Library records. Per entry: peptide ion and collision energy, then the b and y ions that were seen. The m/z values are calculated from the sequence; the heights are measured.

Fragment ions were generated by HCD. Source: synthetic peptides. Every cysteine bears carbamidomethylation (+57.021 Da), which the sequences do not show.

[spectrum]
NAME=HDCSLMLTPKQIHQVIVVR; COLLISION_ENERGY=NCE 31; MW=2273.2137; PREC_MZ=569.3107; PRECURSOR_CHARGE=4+
m/z	Int.	Annotation
175.12	20	y1
253.09	17	b2
274.19	8	y2
307.12	2	b5^2
372.64	3	b6^2
373.26	14	y3
413.12	3	b3
425.77	3	y7^2
439.61	19	y11^3
473.29	2	y12^3
479.71	3	b8^2
486.34	40	y4
500.16	19	b4
521.26	8	b13^3
546.34	7	y9^2
563.94	17	b14^3
585.41	43	y5
596.97	7	b15^3
610.39	19	y10^2
613.24	47	b5
634.66	2	b16^3
656.31	6	b11^2
658.91	100	y11^2
709.44	33	y12^2
712.85	13	b12^2
713.47	33	y6
744.28	60	b6
765.98	13	y13^2
781.38	16	b13^2
831.50	10	y14^2
850.53	21	y7
857.36	19	b7
963.61	12	y8
1091.67	14	y9

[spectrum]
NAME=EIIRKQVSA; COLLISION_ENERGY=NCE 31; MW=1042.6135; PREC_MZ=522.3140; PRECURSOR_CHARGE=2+
m/z	Int.	Annotation
177.09	100	y2
243.13	41	b2
276.16	17	y3
344.71	3	y6^2
384.74	57	b6^2
401.25	24	y7^2
404.21	4	y4
434.27	54	b7^2
457.79	25	y8^2
477.79	49	b8^2
512.32	35	b4
532.31	10	y5
640.41	58	b5
688.41	35	y6
768.47	75	b6
801.49	96	y7
867.54	44	b7
914.58	5	y8

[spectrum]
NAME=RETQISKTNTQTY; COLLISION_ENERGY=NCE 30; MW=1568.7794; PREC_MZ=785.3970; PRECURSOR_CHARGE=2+
m/z	Int.	Annotation
182.08	18	y1
283.13	19	y2
286.15	7	b2
387.20	8	b3
411.19	9	y3
515.26	27	b4
529.78	10	b9^2
580.31	17	b10^2
628.34	100	b5
644.34	42	b11^2
694.86	58	b12^2
715.37	43	b6
843.47	48	b7
942.45	17	y8
944.52	22	b8
1058.56	30	b9
1159.61	20	b10

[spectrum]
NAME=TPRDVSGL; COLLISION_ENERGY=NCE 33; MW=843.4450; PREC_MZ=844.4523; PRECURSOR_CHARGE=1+
m/z	Int.	Annotation
199.11	13	b2
355.21	43	b3
470.24	49	b4
569.30	15	b5
646.35	100	y6
656.34	21	b6
713.36	26	b7
743.40	47	y7

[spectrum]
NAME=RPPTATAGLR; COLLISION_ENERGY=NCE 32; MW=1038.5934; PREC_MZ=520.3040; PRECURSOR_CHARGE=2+
m/z	Int.	Annotation
175.12	74	y1
254.16	5	b2
288.20	1	y2
312.68	1	b6^2
348.20	2	b7^2
376.71	10	b8^2
393.73	16	y8^2
416.26	3	y4
433.25	7	b9^2
442.25	81	y9^2
452.26	2	b4
517.31	4	y5
523.30	4	b5
588.35	6	y6
624.35	7	b6
689.39	5	y7
695.38	11	b7
752.40	31	b8
786.45	25	y8
865.49	29	b9
883.50	100	y9

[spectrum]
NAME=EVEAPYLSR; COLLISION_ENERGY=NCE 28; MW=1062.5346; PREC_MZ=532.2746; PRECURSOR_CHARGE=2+
m/z	Int.	Annotation
175.12	2	y1
229.12	14	b2
262.15	8	y2
318.18	39	y5^2
353.70	7	y6^2
358.16	9	b3
375.24	7	y3
429.20	2	b4
538.30	7	y4
635.35	100	y5
706.39	24	y6
835.43	36	y7

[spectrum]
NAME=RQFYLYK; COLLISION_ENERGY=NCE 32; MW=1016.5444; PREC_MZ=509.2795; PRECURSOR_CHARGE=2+
m/z	Int.	Annotation
147.11	45	y1
285.17	3	b2
298.15	4	b4^2
310.18	40	y2
423.26	5	y3
432.24	15	b3
586.32	1	y4
595.30	45	b4
708.38	100	b5
871.45	37	b6

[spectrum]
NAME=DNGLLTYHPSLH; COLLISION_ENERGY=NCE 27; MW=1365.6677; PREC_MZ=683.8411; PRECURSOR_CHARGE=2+
m/z	Int.	Annotation
156.08	88	y1
230.08	29	b2
269.16	10	y2
287.10	100	b3
356.19	8	y3
400.18	52	b4
427.71	4	y7^2
453.25	84	y4
484.25	16	y8^2
513.27	11	b5
540.80	11	y9^2
569.31	28	y10^2
590.30	35	y5
614.31	5	b6
626.33	14	y11^2
753.37	34	y6
777.38	4	b7
854.42	93	y7
914.44	17	b8
967.50	82	y8
1080.58	7	y9
1137.61	10	y10
1211.61	11	b11

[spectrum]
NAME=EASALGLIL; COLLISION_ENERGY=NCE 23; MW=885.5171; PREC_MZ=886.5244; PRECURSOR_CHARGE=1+
m/z	Int.	Annotation
245.19	2	y2
359.16	5	b4
415.29	2	y4
472.24	17	b5
528.38	8	y5
529.26	22	b6
599.41	3	y6
642.35	100	b7
686.44	3	y7
755.43	76	b8

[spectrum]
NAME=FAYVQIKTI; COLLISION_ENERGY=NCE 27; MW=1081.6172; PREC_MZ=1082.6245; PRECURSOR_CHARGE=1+
m/z	Int.	Annotation
361.24	31	y3
382.18	70	b3
474.33	18	y4
481.24	61	b4
602.39	27	y5
609.30	100	b5
701.46	13	y6
722.39	94	b6
850.48	16	b7
864.52	12	y7
951.53	95	b8

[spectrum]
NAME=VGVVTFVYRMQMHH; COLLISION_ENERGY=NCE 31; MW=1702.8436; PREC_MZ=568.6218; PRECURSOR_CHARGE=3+
m/z	Int.	Annotation
156.08	100	y1
157.10	16	b2
256.17	28	b3
293.14	8	y2
355.23	3	b4
424.18	3	y3
501.72	3	y7^2
551.26	6	y8^2
624.79	17	y9^2
675.32	63	y10^2
683.28	2	y5
724.85	55	y11^2
774.38	13	y12^2
774.89	15	b13^2
802.89	55	y13^2
1002.44	4	y7
1101.51	2	y8
1248.58	2	y9
1349.62	2	y10

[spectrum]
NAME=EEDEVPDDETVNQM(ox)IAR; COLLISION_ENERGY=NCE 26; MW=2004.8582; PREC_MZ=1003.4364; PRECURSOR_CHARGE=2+
m/z	Int.	Annotation
175.12	2	y1
246.16	4	y2
259.09	3	b2
359.24	2	y3
374.12	6	b3
503.16	29	b4
506.28	2	y4
602.23	37	b5
634.33	2	y5
702.82	37	y12^2
748.38	11	y6
752.36	7	y13^2
847.45	4	y7
874.39	1	y15^2
948.49	6	y8
1058.38	1	b9
1077.54	3	y9
1159.43	1	b10
1192.56	3	y10
1258.50	2	b11
1307.59	2	y11
1404.64	100	y12
1503.71	2	y13

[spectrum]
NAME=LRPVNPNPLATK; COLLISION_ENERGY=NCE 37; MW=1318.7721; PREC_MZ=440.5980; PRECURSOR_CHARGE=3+
m/z	Int.	Annotation
147.11	15	y1
248.16	23	y2
265.17	8	y5^2
270.19	31	b2
290.68	7	b5^2
319.20	33	y3
322.19	5	y6^2
339.21	4	b6^2
367.25	2	b3
370.72	4	y7^2
432.28	12	y4
466.31	34	b4
529.33	62	y5
580.36	100	b5
643.38	5	y6
677.41	1	b6
740.43	3	y7
791.45	3	b7